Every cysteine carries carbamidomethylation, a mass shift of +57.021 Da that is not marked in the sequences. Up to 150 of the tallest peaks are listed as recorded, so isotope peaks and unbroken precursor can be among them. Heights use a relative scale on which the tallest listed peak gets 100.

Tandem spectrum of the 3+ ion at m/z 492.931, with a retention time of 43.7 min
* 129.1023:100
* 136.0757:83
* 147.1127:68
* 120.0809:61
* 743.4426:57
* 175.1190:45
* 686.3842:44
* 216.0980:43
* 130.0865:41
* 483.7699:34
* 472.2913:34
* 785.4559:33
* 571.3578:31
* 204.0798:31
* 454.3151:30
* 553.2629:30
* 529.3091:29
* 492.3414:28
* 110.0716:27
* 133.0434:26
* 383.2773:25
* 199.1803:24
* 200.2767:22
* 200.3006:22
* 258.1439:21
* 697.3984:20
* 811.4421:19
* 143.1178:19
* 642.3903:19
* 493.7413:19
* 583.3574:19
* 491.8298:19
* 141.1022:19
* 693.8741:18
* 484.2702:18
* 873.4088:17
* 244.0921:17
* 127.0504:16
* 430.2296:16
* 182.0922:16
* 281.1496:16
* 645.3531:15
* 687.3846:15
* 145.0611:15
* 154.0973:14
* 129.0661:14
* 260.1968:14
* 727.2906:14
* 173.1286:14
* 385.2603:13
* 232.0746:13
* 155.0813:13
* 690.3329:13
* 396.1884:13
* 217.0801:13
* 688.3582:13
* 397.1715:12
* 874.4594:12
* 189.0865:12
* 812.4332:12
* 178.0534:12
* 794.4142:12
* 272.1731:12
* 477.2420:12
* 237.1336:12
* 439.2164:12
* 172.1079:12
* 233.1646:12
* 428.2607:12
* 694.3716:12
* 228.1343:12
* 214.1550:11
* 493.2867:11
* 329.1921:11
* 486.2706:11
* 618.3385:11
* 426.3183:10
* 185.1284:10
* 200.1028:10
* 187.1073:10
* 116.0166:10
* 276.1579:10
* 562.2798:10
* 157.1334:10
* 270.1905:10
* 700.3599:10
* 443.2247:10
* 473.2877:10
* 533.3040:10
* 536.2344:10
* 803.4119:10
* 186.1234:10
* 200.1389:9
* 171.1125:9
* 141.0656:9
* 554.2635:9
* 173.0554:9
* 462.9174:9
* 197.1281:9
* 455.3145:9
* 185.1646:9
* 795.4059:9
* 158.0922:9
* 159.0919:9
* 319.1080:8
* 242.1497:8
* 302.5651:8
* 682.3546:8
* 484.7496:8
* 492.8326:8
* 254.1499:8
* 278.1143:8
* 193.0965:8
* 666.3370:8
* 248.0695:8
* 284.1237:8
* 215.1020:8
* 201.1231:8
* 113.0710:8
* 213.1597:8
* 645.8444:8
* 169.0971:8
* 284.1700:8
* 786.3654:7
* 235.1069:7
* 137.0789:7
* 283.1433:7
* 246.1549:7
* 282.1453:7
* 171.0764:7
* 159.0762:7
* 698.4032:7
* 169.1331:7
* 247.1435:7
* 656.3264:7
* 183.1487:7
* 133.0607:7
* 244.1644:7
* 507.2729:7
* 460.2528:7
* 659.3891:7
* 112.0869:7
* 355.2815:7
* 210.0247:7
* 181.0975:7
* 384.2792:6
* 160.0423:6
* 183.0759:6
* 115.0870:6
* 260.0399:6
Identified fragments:
ion	m/z
immonium R-NH3	112.0869
y1-H2O	129.1023
y1-NH3	130.0865
immonium Y	136.0757
immonium Y isotope	137.0789
y1	147.1127
y2-H2O	258.1439
b2	270.1905
y2	276.1579
a3	355.2815
b3	383.2773
b3 isotope	384.2792
a4	426.3183
y3	439.2164
b4	454.3151
b4 isotope	455.3145
y4-NH3	536.2344
y4	553.2629
y4 isotope	554.2635
b5	583.3574
b6	697.3984
b6 isotope	698.4032
b7-NH3	794.4142
b7	811.4421
Candidates, best first:
1. RLLAENNINYEK: firm
Chemical formula: C64H105N19O21; Monoisotopic mass: 1475.7732 Da; Explained intensity: 25%; Cleavages seen: 10 of 11; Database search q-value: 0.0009; Neutral mass: 1475.771 Da; Residues the ladder does not order: R1-L2

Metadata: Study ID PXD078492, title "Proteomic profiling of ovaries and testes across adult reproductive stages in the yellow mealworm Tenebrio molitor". Material from Tenebrio molitor was analysed. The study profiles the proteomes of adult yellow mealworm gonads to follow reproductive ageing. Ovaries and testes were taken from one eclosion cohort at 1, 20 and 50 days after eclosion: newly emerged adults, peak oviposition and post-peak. Sample conditions: material: ovary; time: 1 days post-eclosion. The protease here was trypsin. The peptide ions were fragmented by HCD; the mass spectrometer was Q Exactive HF.